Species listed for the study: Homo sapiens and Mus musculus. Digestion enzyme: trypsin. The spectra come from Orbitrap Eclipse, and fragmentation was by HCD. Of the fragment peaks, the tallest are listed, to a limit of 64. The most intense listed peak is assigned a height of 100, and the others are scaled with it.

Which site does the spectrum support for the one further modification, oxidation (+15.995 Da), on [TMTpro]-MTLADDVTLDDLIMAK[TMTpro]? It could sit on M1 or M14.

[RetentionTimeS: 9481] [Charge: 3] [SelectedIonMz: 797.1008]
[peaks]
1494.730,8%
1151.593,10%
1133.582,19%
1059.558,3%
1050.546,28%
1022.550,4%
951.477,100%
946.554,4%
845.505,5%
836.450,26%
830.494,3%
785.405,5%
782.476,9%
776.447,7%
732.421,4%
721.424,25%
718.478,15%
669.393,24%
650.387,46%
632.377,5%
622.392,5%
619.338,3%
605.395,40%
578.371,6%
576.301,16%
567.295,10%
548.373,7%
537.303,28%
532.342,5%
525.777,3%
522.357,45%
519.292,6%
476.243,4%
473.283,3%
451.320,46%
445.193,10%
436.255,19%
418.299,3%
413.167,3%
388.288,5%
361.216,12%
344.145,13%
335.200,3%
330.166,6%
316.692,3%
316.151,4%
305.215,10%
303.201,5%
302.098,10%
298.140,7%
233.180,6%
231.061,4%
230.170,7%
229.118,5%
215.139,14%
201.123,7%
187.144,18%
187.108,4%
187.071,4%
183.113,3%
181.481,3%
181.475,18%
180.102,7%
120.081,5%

With the modification at M14, the peptide reads [TMTpro]-MTLADDVTLDDLIM[Oxidation]AK[TMTpro]. Checked against b3 at 650.387, b6 at 951.477 and b7 at 1050.546: M14 fits, no fit for M1.

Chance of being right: 0.99
Peak assignments: 451.32: y1; 522.36: y2; 669.39: y3; 335.20: y3^2; 782.48: y4; 436.26: b1; 537.30: b2; 650.39: b3; 721.42: b4; 836.45: b5; 951.48: b6; 1050.55: b7; 1151.59: b8; 1494.73: b11; 605.40: y3-CH4SO; 303.20: y3-CH4SO^2; 718.48: y4-CH4SO; 519.29: b2-H2O; 632.38: b3-H2O; 1133.58: b8-H2O; 622.39: a3; 1022.55: a7; 183.11: int. VT-H2O; 187.07: int. AD; 187.14: int. TL-CO; 201.12: int. VT; 215.14: int. TL; 229.12: int. LD; 231.06: int. DD; 298.14: int. DVT-H2O; 302.10: int. ADD; 316.15: int. DVT; 330.17: int. TLD; 344.15: int. LDD; 445.19: int. TLDD; 305.22: cleaved tag